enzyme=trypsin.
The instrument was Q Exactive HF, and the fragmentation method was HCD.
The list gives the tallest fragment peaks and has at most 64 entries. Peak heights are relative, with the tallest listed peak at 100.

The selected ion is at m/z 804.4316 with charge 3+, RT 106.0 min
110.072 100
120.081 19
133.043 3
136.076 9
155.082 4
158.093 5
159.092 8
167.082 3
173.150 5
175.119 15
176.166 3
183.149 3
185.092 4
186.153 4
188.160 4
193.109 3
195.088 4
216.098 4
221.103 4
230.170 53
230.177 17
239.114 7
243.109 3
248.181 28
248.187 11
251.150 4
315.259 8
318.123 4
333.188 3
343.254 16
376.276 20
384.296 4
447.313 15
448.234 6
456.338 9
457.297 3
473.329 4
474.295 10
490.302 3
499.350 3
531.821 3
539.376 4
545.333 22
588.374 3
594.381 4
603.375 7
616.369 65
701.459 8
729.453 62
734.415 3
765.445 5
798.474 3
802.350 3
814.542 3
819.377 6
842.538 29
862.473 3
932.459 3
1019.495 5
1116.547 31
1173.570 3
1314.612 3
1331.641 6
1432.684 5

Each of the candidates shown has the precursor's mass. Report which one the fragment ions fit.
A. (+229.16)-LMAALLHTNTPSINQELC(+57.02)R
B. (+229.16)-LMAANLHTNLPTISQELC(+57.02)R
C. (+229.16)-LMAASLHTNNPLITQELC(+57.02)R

Answer: A
Looking at matched b and y ions, we get 15 for A, 6 for B and 6 for C.

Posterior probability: 0.99
Peak assignments: immonium H = 110.072; b4 = 616.369; b5 = 729.453; whole tag = 230.170; y9 = 1116.547; b6 = 842.538; b3 = 545.333; b1 = 343.254; y1 = 175.119; b2 = 474.295; a1 = 315.259; a5 = 701.459; int(HT) = 239.114; y11 = 1331.641; y6 = 819.377; y3 = 448.234; y12 = 1432.684; y1-NH3 = 158.093; y8 = 1019.495; int(LH) = 251.150; int(PS) = 185.092; int(HT-H2O) = 221.103; y2-NH3 = 318.123; int(TN) = 216.098; b7 2+ = 490.302; b8-H2O 2+ = 531.821; y6-NH3 = 802.350; a6 = 814.542; a4 = 588.374; int(PS-H2O) = 167.082; y7 = 932.459; int(NQ) = 243.109; immonium C(cam) = 133.043; y11-NH3 = 1314.612